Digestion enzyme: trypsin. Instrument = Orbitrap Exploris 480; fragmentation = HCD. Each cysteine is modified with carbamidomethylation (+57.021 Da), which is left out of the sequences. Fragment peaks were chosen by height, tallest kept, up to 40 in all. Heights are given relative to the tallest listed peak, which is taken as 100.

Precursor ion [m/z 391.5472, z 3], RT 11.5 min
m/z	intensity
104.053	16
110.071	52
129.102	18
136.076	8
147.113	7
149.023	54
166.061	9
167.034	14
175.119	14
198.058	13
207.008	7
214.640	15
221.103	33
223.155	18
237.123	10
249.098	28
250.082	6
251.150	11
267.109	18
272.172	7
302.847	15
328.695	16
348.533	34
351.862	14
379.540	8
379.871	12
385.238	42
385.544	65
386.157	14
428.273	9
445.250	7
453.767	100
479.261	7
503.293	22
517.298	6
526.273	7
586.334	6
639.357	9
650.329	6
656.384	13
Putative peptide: EHHLLDRPR, moderate, 80%; alternatively EHHILDRPR, very weak, 20%
Peak annotations (best match): 110.071 [immonium H]; 175.119 [y1]; 214.640 [y3^2+]; 223.155 [int. HL-CO]; 249.098 [b2-H2O]; 251.150 [int. HL]; 267.109 [b2]; 272.172 [y2]; 302.847 [y7^3+]; 328.695 [y5^2+]; 348.533 [y8^3+]; 385.238 [y6^2+]; 385.544 [precursor-H2O^3+]; 386.157 [b3-H2O]; 428.273 [y3]; 445.250 [y7-NH3^2+]; 453.767 [y7^2+]; 479.261 [int. HLLD]; 526.273 [y4-NH3]; 639.357 [y5-NH3]; 656.384 [y5]